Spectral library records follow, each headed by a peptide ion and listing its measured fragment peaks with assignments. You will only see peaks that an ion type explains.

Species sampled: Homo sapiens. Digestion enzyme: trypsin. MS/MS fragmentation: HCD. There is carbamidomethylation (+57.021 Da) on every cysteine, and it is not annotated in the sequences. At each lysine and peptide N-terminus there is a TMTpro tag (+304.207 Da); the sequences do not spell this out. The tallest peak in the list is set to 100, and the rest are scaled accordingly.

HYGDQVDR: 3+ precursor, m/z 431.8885
110.0712	31	imm(H)
112.0869	2	imm(R-NH3)
136.0752	100	imm(Y)
158.0921	4	y1-NH3
173.0554	2	internal GD
175.1187	30	y1
193.0966	1	internal YG-CO
221.0919	2	internal YG
221.6408	16	b1++
244.0927	3	internal DQ
273.1187	5	y2-NH3
290.1454	5	y2
301.1129	5	internal GDQ
303.1735	2	b2++
305.2150	12	cleaved tag
331.6834	3	b3++
336.1187	3	internal YGD
372.1873	2	y3-NH3
389.1951	3	b4++
389.2144	3	y3
400.1821	1	internal GDQV
414.2794	21	a1
442.2743	44	b1
453.2267	2	b5++
464.1768	1	internal YGDQ
499.2617	3	y4-H2O
500.2449	10	y4-NH3
517.2719	21	y4
615.2731	1	y5-NH3
632.2979	10	y5
671.3069	1	y6-H2O
672.2938	3	y6-NH3
689.3194	36	y6
777.3846	2	b4
835.3593	1	y7-NH3
852.3823	18	y7
P(correct): 99%

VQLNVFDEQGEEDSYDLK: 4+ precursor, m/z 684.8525
120.0807	22	imm(F)
136.0756	59	imm(Y)
187.0714	8	internal GE
203.0664	5	internal DS
217.0827	6	internal DE-CO
228.1342	12	internal LN
245.0768	11	internal DE
263.1028	8	internal FD
279.0976	5	internal YD
282.7087	4	y2++
297.1194	7	internal EQG-H2O
305.2161	7	cleaved tag
315.1307	3	internal EQG
362.1727	3	internal VFD
366.1290	4	internal DSY
376.2908	6	a1
392.1454	6	internal FDE
404.2845	33	b1
451.3221	100	y1
532.3434	61	b2
564.4055	39	y2
645.4257	29	b3
679.4321	36	y3
731.4738	5	a4
759.4702	55	b4
830.5426	4	a5
842.4993	8	y4
858.5366	30	b5
1005.6108	8	b6
1026.5355	3	y6-H2O
1103.5958	4	b7-NH3
1120.6272	6	b7
P(correct): 99%

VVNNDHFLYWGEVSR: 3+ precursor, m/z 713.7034
110.0711	100	imm(H)
120.0807	10	imm(F)
136.0754	4	imm(Y)
158.0922	3	y1-NH3
159.0914	4	imm(W)
175.1188	11	y1
225.0982	3	internal DH-CO
245.1243	5	y2-NH3
253.0925	2	internal DH
257.1396	4	internal HF-CO
261.1594	2	internal FL
262.1504	3	y2
285.1342	3	internal HF
305.2149	4	cleaved tag
344.1922	2	y3-NH3
350.1501	3	internal YW
361.2193	6	y3
373.1490	4	internal WGE
376.2881	4	a1
404.2838	18	b1
483.2592	3	b6-H2O++
483.7537	3	b6-NH3++
490.2615	2	y4
492.2654	28	b6++
503.3521	11	b2
547.2825	14	y5
565.7994	9	b7++
617.3951	10	b3
622.3418	4	b8++
716.3353	3	y6-NH3
731.4370	6	b4
733.3610	22	y6
829.4385	3	b5-NH3
846.4639	55	b5
879.3995	2	y7-NH3
896.4242	34	y7
992.4905	2	y8-NH3
1009.5080	36	y8
1156.5762	27	y9
1293.6324	7	y10
1636.7385	2	y13
P(correct): 99%

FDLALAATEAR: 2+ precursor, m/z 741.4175
112.0871	9	imm(R-NH3)
158.0922	24	y1-NH3
175.1186	77	y1
229.1294	10	y2-NH3
246.1562	77	y2
452.2853	15	b1
547.2829	14	y5
567.3112	32	b2
680.3946	25	b3
751.4326	59	b4
802.4410	11	y8
864.5154	15	b5
915.5237	100	y9
935.5552	18	b6
1030.5526	18	y10
P(correct): 99%

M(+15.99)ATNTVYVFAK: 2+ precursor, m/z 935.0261
120.0809	7	imm(F)
136.0755	14	imm(Y)
305.2158	42	cleaved tag
451.3216	84	y1
452.2513	32	b1
459.2896	20	b2-CH4SO
522.3582	57	y2
523.2888	15	b2
560.3373	19	b3-CH4SO
624.3361	13	b3
669.4264	100	y3
674.3788	26	b4-CH4SO
738.3786	18	b4
768.4943	48	y4
775.4274	52	b5-CH4SO
821.4116	8	b5-H2O
822.4014	25	b5-NH3
839.4258	27	b5
874.4965	69	b6-CH4SO
903.0276	81	prec-CH4SO++
920.4866	7	b6-H2O
931.5586	69	y5
938.4943	35	b6
1030.6268	25	y6
1037.5596	71	b7-CH4SO
1101.5563	29	b7
1131.6738	11	y7
1136.6271	59	b8-CH4SO
1200.6250	20	b8
1245.7170	22	y8
1283.6954	25	b9-CH4SO
1346.7677	8	y9
1354.7264	14	b10-CH4SO
1417.8002	10	y10
P(correct): 99%

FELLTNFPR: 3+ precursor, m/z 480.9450
120.0808	100	imm(F)
175.1189	7	y1
255.1451	13	y2-NH3
272.1724	9	y2
305.2154	18	cleaved tag
419.2374	7	y3
424.2885	5	a1
452.2834	19	b1
516.2575	4	y4-NH3
533.2814	14	y4
553.3317	6	a2
581.3262	47	b2
634.3301	33	y5
666.4146	6	a3
694.4098	15	b3
729.4010	5	y6-H2O
747.4105	10	y6
P(correct): 99%